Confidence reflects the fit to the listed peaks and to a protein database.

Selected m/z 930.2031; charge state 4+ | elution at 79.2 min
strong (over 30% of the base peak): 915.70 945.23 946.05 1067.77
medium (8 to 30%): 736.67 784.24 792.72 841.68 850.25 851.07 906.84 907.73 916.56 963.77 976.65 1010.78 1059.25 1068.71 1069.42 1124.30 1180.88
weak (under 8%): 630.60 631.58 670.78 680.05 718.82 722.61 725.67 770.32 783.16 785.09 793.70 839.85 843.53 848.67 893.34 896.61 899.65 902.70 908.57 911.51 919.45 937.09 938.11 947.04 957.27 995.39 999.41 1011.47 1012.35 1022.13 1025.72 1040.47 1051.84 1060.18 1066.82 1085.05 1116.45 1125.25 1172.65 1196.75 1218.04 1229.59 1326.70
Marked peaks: 736.67 is b12++ or y6, 850.25 is b14++, 896.61 is y15++, 906.84 is b15-H2O++ or b15-NH3++, 915.70 is b15++, 919.45 is b8, 945.23 is y16++, 963.77 is b16++, 1010.78 is y17++, 1067.77 is y18++, 1124.30 is y19++, 1180.88 is y20++, 1229.59 is b10, 1326.70 is y22++
Peptide call: FNKDQQSAFYEILNMPNLNEEQRN(+0.98)GFIQ(+0.98)SLK
Est. probability: 60%
Alternative assignments: FNKDQQSAFYEILNMPNLN(+0.98)EEQRN(+0.98)GFIQSLK, 15%; FNKDQQSAFYEILNMPNLNEEQ(+0.98)RN(+0.98)GFIQSLK, 10%; FNKDQQSAFYEILNMPNLN(+0.98)EEQRNGFIQ(+0.98)SLK, 5%
Positional isomers that this scan does not fully resolve.
Source protein: Immunoglobulin G-binding protein A (spa, P38507); Species: Staphylococcus aureus

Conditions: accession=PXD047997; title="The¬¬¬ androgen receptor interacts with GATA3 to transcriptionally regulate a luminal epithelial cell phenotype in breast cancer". This one is from Homo sapiens. Sample conditions: material: breast cancer cell line chromatin; extract: chromatin immunoprecipitation (RIME). Proteins were proteolysed with trypsin. Instrument and fragmentation method: LTQ Orbitrap Velos, CID. Expect fragment mass errors of up to 0.5 m/z.